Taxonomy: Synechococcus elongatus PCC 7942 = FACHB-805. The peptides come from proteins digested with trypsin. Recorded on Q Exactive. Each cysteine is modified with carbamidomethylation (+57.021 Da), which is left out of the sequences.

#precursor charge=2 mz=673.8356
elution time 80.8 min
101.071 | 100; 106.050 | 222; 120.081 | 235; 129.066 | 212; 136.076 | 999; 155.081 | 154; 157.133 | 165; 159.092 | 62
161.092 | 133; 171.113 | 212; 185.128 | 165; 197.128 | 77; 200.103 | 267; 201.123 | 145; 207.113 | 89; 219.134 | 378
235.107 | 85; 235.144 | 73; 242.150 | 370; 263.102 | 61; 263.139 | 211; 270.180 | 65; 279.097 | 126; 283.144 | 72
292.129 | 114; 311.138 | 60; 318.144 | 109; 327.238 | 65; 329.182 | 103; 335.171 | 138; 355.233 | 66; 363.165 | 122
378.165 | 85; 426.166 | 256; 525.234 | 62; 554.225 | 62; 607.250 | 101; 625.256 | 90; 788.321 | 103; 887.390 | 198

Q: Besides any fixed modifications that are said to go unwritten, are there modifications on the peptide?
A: None to report.

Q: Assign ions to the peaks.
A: 106.05 y1 +S, 219.13 y2 +L, 129.07 b2 +AG, 200.10 b3 +A, 363.17 b4 +Y, 625.26 b6 +FD, 788.32 b7 +Y, 887.39 b8 +V, 201.12 y2-H2O, 329.18 y4-H2O, 607.25 b6-H2O, 101.07 a2, 335.17 a4, 157.13 int AL-CO, 171.11 int IG, 185.13 int AL, 207.11 int AY-CO, 235.11 int AY, 235.14 int YV-CO, 242.15 int IGA, 263.10 int FD, 263.14 int YV, 270.18 int VIG, 279.10 int DY, 283.14 int YF-CO, 292.13 int GAY, 311.14 int YF, 355.23 int IGAL, 378.17 int DYV, 426.17 int YFD, 525.23 int FDYV, 120.08 imm F, 136.08 imm Y

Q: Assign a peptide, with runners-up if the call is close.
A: AGAYFDYVIGALS
Match confidence: secure, 99%

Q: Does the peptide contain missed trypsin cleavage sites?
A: Missed cleavages: none.

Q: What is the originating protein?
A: Allophycocyanin alpha chain (apcA, P06112, Synechococcus sp.), residues 149 to 161.